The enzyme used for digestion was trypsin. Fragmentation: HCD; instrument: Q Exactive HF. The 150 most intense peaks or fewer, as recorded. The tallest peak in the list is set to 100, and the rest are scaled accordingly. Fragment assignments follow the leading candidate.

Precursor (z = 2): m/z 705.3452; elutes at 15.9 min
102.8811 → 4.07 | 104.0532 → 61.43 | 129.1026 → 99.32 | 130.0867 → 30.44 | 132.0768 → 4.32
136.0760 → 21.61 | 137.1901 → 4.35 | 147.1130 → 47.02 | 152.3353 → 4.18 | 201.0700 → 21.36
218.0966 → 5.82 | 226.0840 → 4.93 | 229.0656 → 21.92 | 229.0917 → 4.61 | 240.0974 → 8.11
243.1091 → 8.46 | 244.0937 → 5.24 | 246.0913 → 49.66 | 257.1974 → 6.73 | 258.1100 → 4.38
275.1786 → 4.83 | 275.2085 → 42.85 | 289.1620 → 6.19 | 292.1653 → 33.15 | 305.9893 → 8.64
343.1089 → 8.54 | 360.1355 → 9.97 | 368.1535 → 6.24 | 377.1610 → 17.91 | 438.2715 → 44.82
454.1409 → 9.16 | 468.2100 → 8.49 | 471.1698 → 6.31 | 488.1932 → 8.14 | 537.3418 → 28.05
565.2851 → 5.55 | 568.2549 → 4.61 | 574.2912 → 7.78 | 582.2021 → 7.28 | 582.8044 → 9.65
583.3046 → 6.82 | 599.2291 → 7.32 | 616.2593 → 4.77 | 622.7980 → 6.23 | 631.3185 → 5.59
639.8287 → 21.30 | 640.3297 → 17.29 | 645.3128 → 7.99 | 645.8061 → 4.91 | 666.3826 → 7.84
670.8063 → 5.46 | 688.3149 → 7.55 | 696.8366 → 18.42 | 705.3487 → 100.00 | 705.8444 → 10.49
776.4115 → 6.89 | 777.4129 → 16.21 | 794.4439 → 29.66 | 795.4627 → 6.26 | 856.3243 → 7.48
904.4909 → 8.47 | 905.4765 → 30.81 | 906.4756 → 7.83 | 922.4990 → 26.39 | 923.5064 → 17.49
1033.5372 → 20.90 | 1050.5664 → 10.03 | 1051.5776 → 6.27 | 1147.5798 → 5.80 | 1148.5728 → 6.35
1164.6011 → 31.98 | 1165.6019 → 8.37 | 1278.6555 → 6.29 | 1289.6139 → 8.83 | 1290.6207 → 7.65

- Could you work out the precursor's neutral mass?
  1408.676 Da, which is the difference m/z − 1.00728 multiplied by 2.

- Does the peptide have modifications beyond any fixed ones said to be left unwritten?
  No modification to report.

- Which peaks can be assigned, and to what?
  y1+ at 147.1130, y2+ at 275.2085, y3+ at 438.2715, y4+ at 537.3418, y5+ at 666.3826, y6+ at 794.4439, y7+ at 922.4990, y8+ at 1050.5664, y9+ at 1164.6011, y9++ at 582.8044, y10+ at 1278.6555, y10++ at 639.8287, b2+ at 246.0913, b3+ at 360.1355, b4+ at 488.1932, b5+ at 616.2593, y1-H2O+ at 129.1026, y1-NH3+ at 130.0867, y2-H2O+ at 257.1974, y6-NH3+ at 777.4129, y7-H2O+ at 904.4909, y7-NH3+ at 905.4765, y8-NH3+ at 1033.5372, y9-NH3+ at 1147.5798, y9-NH3++ at 574.2912, y10-NH3++ at 631.3185, b2-NH3+ at 229.0656, b3-NH3+ at 343.1089, b4-NH3+ at 471.1698, b5-NH3+ at 599.2291, b7-NH3+ at 856.3243, a2+ at 218.0966, p-NH3++ at 696.8366, p++ at 705.3487, internal NN at 229.0917, internal QE-H2O at 240.0974, internal NQ at 243.1091, internal QE at 258.1100, internal YK at 292.1653, immonium M at 104.0532, immonium Y at 136.0760, y9++ isotope at 583.3046, y10++ isotope at 640.3297, p++ isotope at 705.8444, y7-NH3+ isotope at 906.4756, y7+ isotope at 923.5064, y8+ isotope at 1051.5776, y9+ isotope at 1165.6019

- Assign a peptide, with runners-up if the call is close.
  1) MNNQQQEVYKK [0.99]

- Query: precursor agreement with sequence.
  Compared with the calculated m/z (705.3457), the error amounts to -0.7 ppm.